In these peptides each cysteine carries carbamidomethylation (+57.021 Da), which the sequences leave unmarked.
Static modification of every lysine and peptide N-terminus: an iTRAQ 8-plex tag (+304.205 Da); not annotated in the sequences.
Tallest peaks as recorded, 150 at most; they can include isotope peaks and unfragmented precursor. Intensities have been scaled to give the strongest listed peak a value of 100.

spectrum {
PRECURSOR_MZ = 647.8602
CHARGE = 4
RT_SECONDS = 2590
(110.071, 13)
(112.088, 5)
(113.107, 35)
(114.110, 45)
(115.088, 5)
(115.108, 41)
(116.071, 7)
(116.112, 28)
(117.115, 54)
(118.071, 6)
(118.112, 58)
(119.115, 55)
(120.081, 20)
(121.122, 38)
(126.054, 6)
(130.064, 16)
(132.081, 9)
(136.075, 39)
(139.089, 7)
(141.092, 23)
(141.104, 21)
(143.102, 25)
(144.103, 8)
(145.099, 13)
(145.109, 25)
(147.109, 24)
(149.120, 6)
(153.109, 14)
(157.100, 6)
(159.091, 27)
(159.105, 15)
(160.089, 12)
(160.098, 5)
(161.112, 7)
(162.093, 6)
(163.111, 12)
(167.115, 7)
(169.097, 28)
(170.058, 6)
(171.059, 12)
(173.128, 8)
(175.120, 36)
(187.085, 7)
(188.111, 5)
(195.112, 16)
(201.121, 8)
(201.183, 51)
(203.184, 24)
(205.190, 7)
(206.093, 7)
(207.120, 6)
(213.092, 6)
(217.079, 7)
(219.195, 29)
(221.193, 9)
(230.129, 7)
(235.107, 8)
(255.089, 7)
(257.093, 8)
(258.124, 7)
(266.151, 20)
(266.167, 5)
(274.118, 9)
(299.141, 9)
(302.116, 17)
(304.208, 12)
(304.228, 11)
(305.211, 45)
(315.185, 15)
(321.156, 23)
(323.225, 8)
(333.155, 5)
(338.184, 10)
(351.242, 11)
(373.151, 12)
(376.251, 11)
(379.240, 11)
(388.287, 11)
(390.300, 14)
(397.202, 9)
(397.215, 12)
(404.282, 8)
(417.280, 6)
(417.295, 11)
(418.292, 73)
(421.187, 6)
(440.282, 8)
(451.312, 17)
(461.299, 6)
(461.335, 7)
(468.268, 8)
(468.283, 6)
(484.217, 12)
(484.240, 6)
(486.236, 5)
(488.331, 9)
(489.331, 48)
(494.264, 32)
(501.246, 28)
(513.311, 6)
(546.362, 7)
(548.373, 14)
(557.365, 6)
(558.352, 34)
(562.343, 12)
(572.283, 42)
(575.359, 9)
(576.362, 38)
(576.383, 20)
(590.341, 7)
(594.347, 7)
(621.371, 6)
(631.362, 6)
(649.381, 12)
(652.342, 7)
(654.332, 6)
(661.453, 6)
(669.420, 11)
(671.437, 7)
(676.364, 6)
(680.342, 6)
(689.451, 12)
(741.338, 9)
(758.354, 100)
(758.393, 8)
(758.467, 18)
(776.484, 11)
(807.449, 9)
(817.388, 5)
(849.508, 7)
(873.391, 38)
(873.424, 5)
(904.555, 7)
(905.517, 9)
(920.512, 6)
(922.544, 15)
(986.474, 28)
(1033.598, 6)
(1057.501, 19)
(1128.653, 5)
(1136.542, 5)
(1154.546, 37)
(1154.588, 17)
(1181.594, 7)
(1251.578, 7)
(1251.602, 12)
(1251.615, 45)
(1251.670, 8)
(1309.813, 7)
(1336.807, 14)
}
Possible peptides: {"LASLSEKPPAIDWAYYR": "very high"}
PTMs: only the fixed ones
Molecular formula: C107[13C]14H186N28[15N]2O32
Precursor mass error: -5.5 ppm
Share of listed intensity explained: 60%
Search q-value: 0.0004
Taxon: Mus musculus
Precursor neutral mass: 2587.412 Da
Fragment ions: 112.088 [imm(R-NH3)] | 113.107 [tag reporter] | 114.110 [tag reporter] | 115.108 [tag reporter] | 116.112 [tag reporter] | 117.115 [tag reporter] | 118.112 [tag reporter] | 119.115 [tag reporter] | 121.122 [tag reporter] | 136.075 [imm(Y)] | 141.104 [internal PA-CO] | 159.091 [imm(W)] | 169.097 [internal PA] | 175.120 [y(1)] | 195.112 [internal PP] | 230.129 [internal WA-CO] | 235.107 [internal AY] | 258.124 [internal WA] | 266.151 [internal PPA] | 274.118 [internal DW-CO] | 302.116 [internal DW] | 305.211 [cleaved tag] | 321.156 [y(2)-NH3] | 338.184 [y(2)] | 373.151 [internal DWA] | 390.300 [a(1)] | 418.292 [b(1)] | 421.187 [internal WAY] | 461.335 [a(2)] | 484.217 [y(3)-NH3] | 486.236 [internal AIDW] | 489.331 [b(2)] | 494.264 [internal PPAID] | 501.246 [y(3)] | 548.373 [a(3)] | 558.352 [b(3)-H2O] | 572.283 [y(4)] | 576.362 [b(3)] | 649.381 [internal SEK] | 661.453 [a(4)] | 669.420 [b(7)++] | 671.437 [b(4)-H2O] | 680.342 [internal PPAIDW] | 689.451 [b(4)] | 741.338 [y(5)-NH3] | 758.354 [y(5)] | 758.467 [b(5)-H2O] | 776.484 [b(5)] | 849.508 [b(11)-H2O++] | 873.391 [y(6)] | 905.517 [b(6)] | 986.474 [y(7)] | 1057.501 [y(8)] | 1136.542 [y(9)-H2O] | 1154.546 [y(9)] | 1251.615 [y(10)]

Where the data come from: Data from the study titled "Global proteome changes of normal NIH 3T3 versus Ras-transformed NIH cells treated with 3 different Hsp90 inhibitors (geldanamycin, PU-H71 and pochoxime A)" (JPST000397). The sample was sourced from Mus musculus. The sample: material: cultured fibroblast cells; time: 24 h treatment; medium: DMEM with 10% fetal bovine serum; mixed in run: normal NIH-3T3 and Ras-transformed NIH-3T3 cells treated with vehicle (DMSO), geldanamycin, PU-H71 or pochoxime A. Protein digestion was performed with trypsin. Spectra from TripleTOF 5600.